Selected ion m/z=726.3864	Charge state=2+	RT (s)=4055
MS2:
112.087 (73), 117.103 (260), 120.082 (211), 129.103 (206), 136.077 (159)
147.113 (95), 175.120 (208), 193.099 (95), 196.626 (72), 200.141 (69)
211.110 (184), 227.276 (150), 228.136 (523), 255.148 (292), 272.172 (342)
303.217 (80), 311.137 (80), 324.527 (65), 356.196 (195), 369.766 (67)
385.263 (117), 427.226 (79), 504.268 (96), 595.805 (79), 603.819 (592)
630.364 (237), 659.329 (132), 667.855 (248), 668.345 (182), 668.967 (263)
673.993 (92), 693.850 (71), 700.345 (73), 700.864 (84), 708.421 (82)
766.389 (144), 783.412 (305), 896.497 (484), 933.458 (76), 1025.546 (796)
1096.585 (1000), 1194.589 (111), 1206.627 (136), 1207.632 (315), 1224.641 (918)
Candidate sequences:
  VQQAELH(ox)TGSLPR 90%
Modifications: oxidation on H7 | Elemental formula: C61H102N20O21 | Backbone bonds with an ion: 9 of 12 | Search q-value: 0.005 | Protein match: Acetyl-CoA carboxylase 1 (ACACA, Q13085) | Residues: 826-838 | Protein's organism: Homo sapiens | Residues whose order the peaks leave open: V1-Q2, T8-S10
What each peak is: 175.120 y1 | 272.172 y2 | 385.263 y3 | 630.364 y6 | 783.412 y7 | 896.497 y8 | 1025.546 y9 | 1096.585 y10 | 1224.641 y11 | 228.136 b2 | 356.196 b3 | 427.226 b4 | 255.148 y2-NH3 | 766.389 y7-NH3 | 504.268 y9-H2O^2 | 1206.627 y11-H2O | 1207.632 y11-NH3 | 603.819 y11-H2O^2 | 667.855 y12-H2O^2 | 668.345 y12-NH3^2 | 211.110 b2-NH3 | 200.141 a2 | 112.087 R-NH3 immonium

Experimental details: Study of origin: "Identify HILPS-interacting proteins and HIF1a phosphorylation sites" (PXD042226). Organism(s): Homo sapiens. Recorded for this sample: material: RNA pull-down eluate; treatment: bait: biotinylated sense HILPS RNA. The peptides result from digestion with trypsin. Acquisition: HCD on Q Exactive.